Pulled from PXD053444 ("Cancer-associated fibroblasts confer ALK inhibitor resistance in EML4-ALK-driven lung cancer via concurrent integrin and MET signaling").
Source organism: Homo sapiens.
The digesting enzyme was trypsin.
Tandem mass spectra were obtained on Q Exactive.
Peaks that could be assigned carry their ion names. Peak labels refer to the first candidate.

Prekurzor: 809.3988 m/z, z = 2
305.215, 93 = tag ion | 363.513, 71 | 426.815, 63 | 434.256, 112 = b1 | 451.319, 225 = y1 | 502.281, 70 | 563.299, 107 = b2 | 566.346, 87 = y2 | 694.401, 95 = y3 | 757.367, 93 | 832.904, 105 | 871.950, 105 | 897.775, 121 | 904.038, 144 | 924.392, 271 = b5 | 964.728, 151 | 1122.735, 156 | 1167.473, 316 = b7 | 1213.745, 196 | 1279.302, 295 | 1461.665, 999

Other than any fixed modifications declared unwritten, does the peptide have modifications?
Yes, it carries a TMTpro tag on the N-terminus and a TMTpro tag on K8.

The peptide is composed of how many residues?
The peptide is 8 residues long.

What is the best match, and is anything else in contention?
(tmtpro)-EEMDDQDK(tmtpro)
Confidence: 0.99